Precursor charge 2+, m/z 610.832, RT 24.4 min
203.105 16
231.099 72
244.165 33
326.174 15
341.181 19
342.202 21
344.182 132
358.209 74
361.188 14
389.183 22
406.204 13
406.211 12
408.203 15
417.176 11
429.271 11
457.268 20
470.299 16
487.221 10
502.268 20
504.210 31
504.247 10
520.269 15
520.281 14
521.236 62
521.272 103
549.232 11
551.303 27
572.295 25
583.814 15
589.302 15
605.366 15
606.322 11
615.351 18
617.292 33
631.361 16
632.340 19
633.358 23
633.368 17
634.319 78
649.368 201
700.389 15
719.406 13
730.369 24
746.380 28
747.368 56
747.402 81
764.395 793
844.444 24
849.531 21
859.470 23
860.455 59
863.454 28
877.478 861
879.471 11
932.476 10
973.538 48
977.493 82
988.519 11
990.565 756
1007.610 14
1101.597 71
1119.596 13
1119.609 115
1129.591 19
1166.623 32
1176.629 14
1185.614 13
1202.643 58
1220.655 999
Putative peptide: TEIIDKYNPK (0.99)
Modifications: none
Chemical formula: C55H89N13O18
Calculated monoisotopic mass: 1219.6449 Da
Intensity explained: 86%
Bond coverage: 8 of 9
From protein: RHS repeat-associated core domain-containing protein (D1632_15395, A0A3M7L9P9)
Taxon: Chryseobacterium nematophagum
Neutral mass: 1219.649 Da
Fragment matches: 203.105 [a2] | 231.099 [b2] | 244.165 [y2] | 326.174 [b3-H2O] | 341.181 [y3-NH3] | 342.202 [int(IID)] | 344.182 [b3] | 358.209 [y3] | 406.211 [int(KYN)] | 429.271 [a4] | 457.268 [b4] | 470.299 [int(IIDK)] | 504.247 [y4-NH3] | 520.281 [int(IDKY)] | 521.236 [int(DKYN)] | 521.272 [y4] | 551.303 [y9-H2O++] | 572.295 [b5] | 632.340 [y5-NH3] | 649.368 [y5] | 700.389 [b6] | 746.380 [y6-H2O] | 747.368 [y6-NH3] | 764.395 [y6] | 859.470 [y7-H2O] | 860.455 [y7-NH3] | 863.454 [b7] | 877.478 [y7] | 973.538 [y8-NH3] | 977.493 [b8] | 990.565 [y8] | 1101.597 [y9-H2O] | 1119.609 [y9] | 1220.655 [parent]

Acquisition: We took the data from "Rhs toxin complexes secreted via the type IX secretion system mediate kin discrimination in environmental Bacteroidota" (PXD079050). The sample comes from Chryseobacterium nematophagum. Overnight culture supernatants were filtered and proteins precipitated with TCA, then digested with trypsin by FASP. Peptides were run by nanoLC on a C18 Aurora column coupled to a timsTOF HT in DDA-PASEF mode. The sample: material: culture supernatant (secreted proteins); genotype: wild type; time: overnight culture; extract: TCA precipitation. The proteins underwent trypsin digestion. Source instrument: timsTOF HT.